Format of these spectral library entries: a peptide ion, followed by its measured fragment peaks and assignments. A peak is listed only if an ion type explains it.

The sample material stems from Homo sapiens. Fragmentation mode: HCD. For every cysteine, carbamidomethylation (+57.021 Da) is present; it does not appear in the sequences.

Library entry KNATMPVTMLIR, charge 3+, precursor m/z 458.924
x=158.091 y=20 <y(1)-NH3>
x=169.133 y=134 <int. PV-CO>
x=175.118 y=141 <y(1)>
x=186.087 y=15 <int. NA>
x=197.128 y=39 <int. PV>
x=199.180 y=25 <int. LI-CO>
x=205.100 y=70 <int. TM-CO>
x=217.136 y=21 <int. ML-CO>
x=226.118 y=14 <b(2)-NH3>
x=227.175 y=19 <int. LI>
x=233.095 y=71 <int. TM>
x=243.145 y=30 <b(2)>
x=245.131 y=16 <int. ML>
x=269.123 y=36 <int. NAT-H2O>
x=271.175 y=58 <y(2)-NH3>
x=280.165 y=20 <int. PVT-H2O>
x=287.134 y=16 <int. NAT>
x=288.202 y=100 <y(2)>
x=296.170 y=20 <b(3)-H2O>
x=297.153 y=17 <b(3)-NH3>
x=298.177 y=41 <int. PVT>
x=314.181 y=19 <b(3)>
x=322.164 y=20 <b(6) 2+>
x=346.179 y=49 <int. TML>
x=384.260 y=32 <y(3)-NH3>
x=397.218 y=79 <b(4)-H2O>
x=398.206 y=27 <b(4)-NH3>
x=401.286 y=282 <y(3)>
x=406.245 y=58 <y(7)-H2O 2+>
x=415.227 y=122 <b(4)>
x=453.247 y=14 <precursor-NH3 3+>
x=518.273 y=17 <a(5)>
x=528.259 y=153 <b(5)-H2O>
x=529.247 y=92 <b(5)-NH3>
x=532.326 y=292 <y(4)>
x=546.269 y=781 <b(5)>
x=615.366 y=22 <y(5)-H2O>
x=616.348 y=26 <y(5)-NH3>
x=633.373 y=999 <y(5)>
x=643.324 y=19 <b(6)>
x=714.427 y=37 <y(6)-H2O>
x=725.361 y=13 <b(7)-NH3>
x=732.441 y=119 <y(6)>
x=742.389 y=77 <b(7)>
x=811.483 y=73 <y(7)-H2O>
x=825.424 y=27 <b(8)-H2O>
x=829.494 y=124 <y(7)>
x=843.435 y=23 <b(8)>
ID confidence: high